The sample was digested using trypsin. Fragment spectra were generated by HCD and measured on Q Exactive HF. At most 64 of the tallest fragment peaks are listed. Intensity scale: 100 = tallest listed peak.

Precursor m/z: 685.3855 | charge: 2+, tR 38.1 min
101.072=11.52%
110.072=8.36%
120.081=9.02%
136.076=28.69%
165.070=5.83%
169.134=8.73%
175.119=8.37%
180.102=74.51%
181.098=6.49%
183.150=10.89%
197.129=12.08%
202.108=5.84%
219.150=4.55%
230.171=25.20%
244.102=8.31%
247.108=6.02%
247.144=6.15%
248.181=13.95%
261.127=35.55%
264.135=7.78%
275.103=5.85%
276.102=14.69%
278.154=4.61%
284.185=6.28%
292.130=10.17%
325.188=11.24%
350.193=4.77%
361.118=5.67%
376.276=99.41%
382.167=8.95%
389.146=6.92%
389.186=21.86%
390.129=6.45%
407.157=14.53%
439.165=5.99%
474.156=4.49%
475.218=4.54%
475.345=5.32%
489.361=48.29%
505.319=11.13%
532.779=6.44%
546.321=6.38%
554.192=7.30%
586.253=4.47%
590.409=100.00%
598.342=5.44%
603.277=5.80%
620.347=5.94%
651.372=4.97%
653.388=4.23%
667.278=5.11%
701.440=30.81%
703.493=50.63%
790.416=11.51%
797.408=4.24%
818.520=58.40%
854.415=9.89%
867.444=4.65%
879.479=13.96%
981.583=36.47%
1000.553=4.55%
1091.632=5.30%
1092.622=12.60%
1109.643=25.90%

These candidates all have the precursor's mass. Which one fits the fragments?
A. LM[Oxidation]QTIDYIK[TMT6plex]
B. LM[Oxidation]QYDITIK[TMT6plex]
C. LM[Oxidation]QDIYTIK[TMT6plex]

Best fit: B
Matched b and y ions: 6 for A, 10 for B and 7 for C.

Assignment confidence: almost certain, 99%
Peak labels:
mz,ion
376.276,y1
489.361,y2
590.409,y3
703.493,y4
818.520,y5
981.583,y6
1109.643,y7
261.127,b2
389.186,b3
667.278,b5
1091.632,y7-H2O
1092.622,y7-NH3
546.321,y7-H2O^2
197.129,b2-CH4SO
325.188,b3-CH4SO
603.277,b5-CH4SO
653.388,p-CH4SO^2
264.135,int. QY-CO
276.102,int. M[Oxidation]Q
292.130,int. QY
407.157,int. QYD
439.165,int. M[Oxidation]QY
554.192,int. M[Oxidation]QYD
101.072,immonium Q
136.076,immonium Y
230.171,whole tag